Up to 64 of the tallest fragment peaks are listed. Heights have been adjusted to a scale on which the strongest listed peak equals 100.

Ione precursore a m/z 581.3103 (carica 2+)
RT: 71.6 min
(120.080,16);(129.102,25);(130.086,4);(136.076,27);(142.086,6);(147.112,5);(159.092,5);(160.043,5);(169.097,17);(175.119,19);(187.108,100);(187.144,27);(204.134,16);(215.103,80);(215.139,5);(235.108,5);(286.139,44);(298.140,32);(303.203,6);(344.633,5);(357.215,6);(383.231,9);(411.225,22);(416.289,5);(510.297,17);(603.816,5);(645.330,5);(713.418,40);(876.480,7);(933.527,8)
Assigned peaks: a2 at 187.108, b2 at 215.103, b3 at 286.139, y7 at 713.418, internal PAE at 298.140, immonium Y at 136.076, y1-H2O at 129.102, internal PAEI at 411.225, internal PA at 169.097, y2 at 204.134, y8 at 876.480, y7++ at 357.215, y3 at 303.203, y1 at 147.112, internal AY at 235.108, y4 at 416.289, y1-NH3 at 130.086
Interpretation: DVAYPAEIVGK
Estimated confidence: secure
Close rivals: n/a
Error: -1.5 ppm | Explained intensity: 77% | Bonds covered: 7 of 10 | Protein's organism: Arabidopsis thaliana | Observed mass: 1160.606 Da | Peptide ends: one end was not made by the enzyme

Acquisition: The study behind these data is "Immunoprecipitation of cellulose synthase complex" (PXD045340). Species of origin: Arabidopsis thaliana. 10-day-old seedlings homogenised in Co-IP buffer; 5 mg protein incubated with GFP-Trap A beads, washed, on-bead trypsin digestion with DTT reduction and iodoacetamide alkylation; LC-MS/MS on Q Exactive; Proteome Discoverer 2.4 search. Recorded for this sample: material: seedlings; genotype: expressing LTi6b-GFP; treatment: control bait LTi6b-GFP; time: 10 days old; extract: GFP-Trap immunoprecipitation, on-bead trypsin digest. The digest was prepared with trypsin. Instrument = Q Exactive; fragmentation = HCD.